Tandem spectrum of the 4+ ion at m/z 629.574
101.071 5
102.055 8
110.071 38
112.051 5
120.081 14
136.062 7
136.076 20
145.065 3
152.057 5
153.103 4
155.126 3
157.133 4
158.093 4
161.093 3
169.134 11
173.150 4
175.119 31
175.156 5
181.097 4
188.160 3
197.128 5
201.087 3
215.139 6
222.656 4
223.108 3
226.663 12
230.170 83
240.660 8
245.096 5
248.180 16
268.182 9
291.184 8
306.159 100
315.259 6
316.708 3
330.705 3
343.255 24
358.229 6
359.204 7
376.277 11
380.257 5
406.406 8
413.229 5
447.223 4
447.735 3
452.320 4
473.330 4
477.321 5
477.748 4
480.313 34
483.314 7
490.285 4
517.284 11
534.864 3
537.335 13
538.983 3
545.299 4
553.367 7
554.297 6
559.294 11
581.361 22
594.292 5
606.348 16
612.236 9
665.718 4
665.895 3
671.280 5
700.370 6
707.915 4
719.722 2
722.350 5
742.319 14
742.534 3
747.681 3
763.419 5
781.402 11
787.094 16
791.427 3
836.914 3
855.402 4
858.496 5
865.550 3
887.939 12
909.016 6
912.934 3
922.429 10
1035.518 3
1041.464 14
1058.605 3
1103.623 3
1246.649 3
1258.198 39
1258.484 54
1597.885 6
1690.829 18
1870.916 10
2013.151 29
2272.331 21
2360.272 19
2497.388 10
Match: (tmt)-IHTPM(ox)EYK(tmt)GELASYDMR (high)
PTMs: a TMT 6/10/11-plex tag on the N-terminus, oxidation on M5 and a TMT 6/10/11-plex tag on K8 | Calculated monoisotopic mass: 2514.2653 Da | Explained intensity: 47% | Bonds covered: 11 of 16 | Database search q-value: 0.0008 | Residues whose order the peaks leave open: P4-M5, Y7-K8, G9-E10, S13-D15
Ions assigned: 102.055 [immonium E], 110.071 [immonium H], 136.076 [immonium Y], 158.093 [y1-NH3], 175.119 [y1], 230.170 [intact tag], 240.660 [b2(2+)], 291.184 [b3(2+)], 306.159 [y2], 315.259 [a1], 330.705 [b4-H2O(2+)], 343.255 [b1], 413.229 [b5(2+)], 452.320 [a2], 477.748 [b6(2+)], 480.313 [b2], 553.367 [a3], 554.297 [b10(3+)], 581.361 [b3], 671.280 [y5], 742.319 [y6], 781.402 [y11(2+)], 836.914 [y12-H2O(2+)], 855.402 [y7], 1041.464 [y9], 1690.829 [y12], 1870.916 [y14-CH4SO]

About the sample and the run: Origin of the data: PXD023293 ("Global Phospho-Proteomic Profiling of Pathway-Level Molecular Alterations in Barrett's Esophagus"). Source organism: Homo sapiens. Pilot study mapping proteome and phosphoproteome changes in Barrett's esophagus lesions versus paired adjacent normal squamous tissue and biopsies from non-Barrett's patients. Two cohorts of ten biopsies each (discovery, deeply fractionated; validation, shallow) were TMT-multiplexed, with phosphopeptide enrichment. Recorded for this sample: material: esophageal biopsy; multiplexed: Barrett's esophagus, paired adjacent normal and non-Barrett's control biopsies. Protease for the digest: trypsin. Spectra from Q Exactive HF-X. Fragment peaks have been charge-reduced to 1+ wherever their charge could be determined.